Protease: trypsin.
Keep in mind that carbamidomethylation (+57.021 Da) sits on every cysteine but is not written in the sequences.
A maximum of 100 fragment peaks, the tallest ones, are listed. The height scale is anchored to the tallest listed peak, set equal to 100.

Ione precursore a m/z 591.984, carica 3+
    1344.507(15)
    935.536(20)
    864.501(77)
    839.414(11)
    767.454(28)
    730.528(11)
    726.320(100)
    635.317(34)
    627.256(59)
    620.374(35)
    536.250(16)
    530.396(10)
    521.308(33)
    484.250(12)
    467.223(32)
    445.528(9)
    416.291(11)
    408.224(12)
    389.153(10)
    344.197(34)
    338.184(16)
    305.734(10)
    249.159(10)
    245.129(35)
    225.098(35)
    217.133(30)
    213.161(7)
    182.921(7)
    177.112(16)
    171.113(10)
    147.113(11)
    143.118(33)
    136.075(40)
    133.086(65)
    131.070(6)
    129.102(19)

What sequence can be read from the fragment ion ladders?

Precursor record: m/z 591.984 | charge 3+ | neutral mass 1772.930 Da.

y series (read from the C-terminus; start 19.018, water plus a proton):
y1 147.113: +128.095 = K
y3 408.224: +261.111 = a gap that fits F + N (order open)
y4 521.308: +113.084 = L/I
y5 620.374: +99.066 = V
y6 767.454: +147.080 = F
y7 864.501: +97.047 = P
y8 935.536: +71.035 = A
The gap from the last y ion to the whole peptide (MH+) is 838.40, which corresponds to an unassigned stretch

b series, read from the N-terminus, beginning at a proton (1.007):
b2 225.098: +224.091 = a gap that fits H + S (order open)
b3 338.184: +113.086 = L/I
b4 467.223: +129.039 = E
b5 627.256: +160.033 = C(+57.02)
b6 726.320: +99.064 = V
b7 839.414: +113.094 = L/I

These steps get as far as <gap 224.091>LECVLAPFVL<gap 261.111>K, leaving the gaps open. L is written for L/I.

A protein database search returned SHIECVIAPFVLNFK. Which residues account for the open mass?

The gap of 224.091 is SH, calculated 224.091.
The gap of 261.111 is NF, calculated 261.111.
Calculated mass 1772.928 Da; observed 1772.930 Da.

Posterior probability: 99%
What each peak is:
y1-H2O	129.102
y1	147.113
int. VI	213.161
int. PF-CO	217.133
b2	225.098
int. PF	245.129
b3	338.184
int. PFV	344.197
int. ECV	389.153
y3	408.224
b4	467.223
y4	521.308
y5	620.374
b5	627.256
b6	726.320
y6	767.454
b7	839.414
y7	864.501
y8	935.536